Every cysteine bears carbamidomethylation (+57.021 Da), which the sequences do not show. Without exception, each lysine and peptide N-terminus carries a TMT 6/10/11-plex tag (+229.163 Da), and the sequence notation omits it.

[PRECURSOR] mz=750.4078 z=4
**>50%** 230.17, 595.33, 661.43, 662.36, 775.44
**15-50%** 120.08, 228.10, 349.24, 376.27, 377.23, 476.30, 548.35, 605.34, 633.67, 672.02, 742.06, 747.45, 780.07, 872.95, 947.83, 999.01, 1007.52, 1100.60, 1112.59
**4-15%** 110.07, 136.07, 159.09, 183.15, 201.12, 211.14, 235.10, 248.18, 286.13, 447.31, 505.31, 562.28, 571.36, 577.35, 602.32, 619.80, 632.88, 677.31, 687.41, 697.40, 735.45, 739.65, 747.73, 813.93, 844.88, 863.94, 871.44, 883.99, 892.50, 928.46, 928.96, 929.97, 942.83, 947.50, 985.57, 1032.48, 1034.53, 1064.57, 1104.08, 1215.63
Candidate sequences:
1. FVEGLPIN[Deamidated]DFSREKMDLTAK, probability 0.98
Mods: deamidation on N8
Formula: C127[13C]12H223N28[15N]3O39S
Error: -14.4 ppm
Backbone bonds with an ion: 14 of 19
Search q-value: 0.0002
Precursor neutral mass: 2997.602 Da
Marked peaks:
- b4, 662.36
- b5, 775.44
- whole tag, 230.17
- y4, 661.43
- y11+++, 595.33
- y12+++, 633.67
- a5, 747.45
- y13+++, 672.02
- b3, 605.34
- y15++, 1112.59
- y13++, 1007.52
- y1, 376.27
- b1, 377.23
- immonium F, 120.08
- b2, 476.30
- b8, 1100.60
- y13-NH3++, 999.01
- a1, 349.24
- b16+++, 780.07
- y3, 548.35
- y15+++, 742.06
- y2, 447.31
- b7, 985.57
- LP-CO internal, 183.15
- b9, 1215.63
- y7++, 632.88
- y11++, 892.50
- y11-NH3++, 883.99
- a3, 577.35
- VEG internal, 286.13
- LP internal, 211.14
- y8++, 697.40
- y15-NH3++, 1104.08
- FS internal, 235.10

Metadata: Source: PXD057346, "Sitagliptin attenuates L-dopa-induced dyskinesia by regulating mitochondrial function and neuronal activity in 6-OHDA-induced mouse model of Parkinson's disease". Material from Mus musculus was analysed. Conditions of this sample: run type: fraction series; material: striatum; mixed conditions: vehicle + L-dopa and sitagliptin + L-dopa; fraction: fraction 09. Proteins were cut into peptides with trypsin. Acquisition details: instrument Orbitrap Exploris 240, fragmentation HCD.